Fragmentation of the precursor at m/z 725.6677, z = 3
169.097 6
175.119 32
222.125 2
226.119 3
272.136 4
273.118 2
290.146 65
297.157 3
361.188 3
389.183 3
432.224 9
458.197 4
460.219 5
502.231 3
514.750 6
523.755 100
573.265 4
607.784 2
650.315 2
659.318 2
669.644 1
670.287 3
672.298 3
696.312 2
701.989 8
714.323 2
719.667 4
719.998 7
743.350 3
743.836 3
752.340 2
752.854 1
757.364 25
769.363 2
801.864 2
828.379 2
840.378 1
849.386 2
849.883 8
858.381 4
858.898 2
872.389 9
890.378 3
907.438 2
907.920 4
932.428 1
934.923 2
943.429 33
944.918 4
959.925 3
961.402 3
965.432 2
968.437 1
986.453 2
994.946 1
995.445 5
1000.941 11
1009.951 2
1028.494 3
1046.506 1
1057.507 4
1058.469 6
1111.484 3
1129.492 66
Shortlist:
#1 APAGYPDADRDPYGRAPDDR (high, 99%)
PTMs: none | Molecular formula: C92H135N29O33 | Calculated mass: 2173.9777 Da | Mass error: +1.6 ppm | Cleavages seen: 12 of 19 | Protein's organism: Frankia alni | Precursor neutral mass: 2173.981 Da
Assigned peaks:
169.097 6 b2+
175.119 32 y1+
222.125 2 b3-H2O+
226.119 3 internal-PAG
272.136 4 y2-H2O+
273.118 2 y2-NH3+
290.146 65 y2+
297.157 3 b4+
361.188 3 unassigned
389.183 3 internal-PAGY
432.224 9 a5+
458.197 4 internal-DADR
460.219 5 b5+
502.231 3 y4+
514.750 6 y9-H2O++
523.755 100 y9++
573.265 4 y5+
607.784 2 unassigned
650.315 2 y11-H2O++
659.318 2 y11++
669.644 1 unassigned
670.287 3 unassigned
672.298 3 b7+
696.312 2 unassigned
701.989 8 y19+++
714.323 2 unassigned
719.667 4 prec-H2O+++
719.998 7 prec-NH3+++
743.350 3 unassigned
743.836 3 y13-NH3++
752.340 2 unassigned
752.854 1 unassigned
757.364 25 unassigned
769.363 2 y7-NH3+
801.864 2 b15++
828.379 2 b16-H2O++
840.378 1 unassigned
849.386 2 y15-H2O++
849.883 8 y15-NH3++
858.381 4 y15++
858.898 2 unassigned
872.389 9 unassigned
890.378 3 unassigned
907.438 2 unassigned
907.920 4 unassigned
932.428 1 y8-NH3+
934.923 2 b18-NH3++
943.429 33 b18++
944.918 4 unassigned
959.925 3 y17-NH3++
961.402 3 unassigned
965.432 2 unassigned
968.437 1 y17++
986.453 2 unassigned
994.946 1 y18-H2O++
995.445 5 y18-NH3++
1000.941 11 b19++
1009.951 2 unassigned
1028.494 3 y9-H2O+
1046.506 1 y9+
1057.507 4 unassigned
1058.469 6 unassigned
1111.484 3 b11-H2O+
1129.492 66 b11+

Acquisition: Sample origin: Frankia alni ACN14a. The sample: strain: ACN14a. The digest was prepared with trypsin. These spectra were measured on Q Exactive.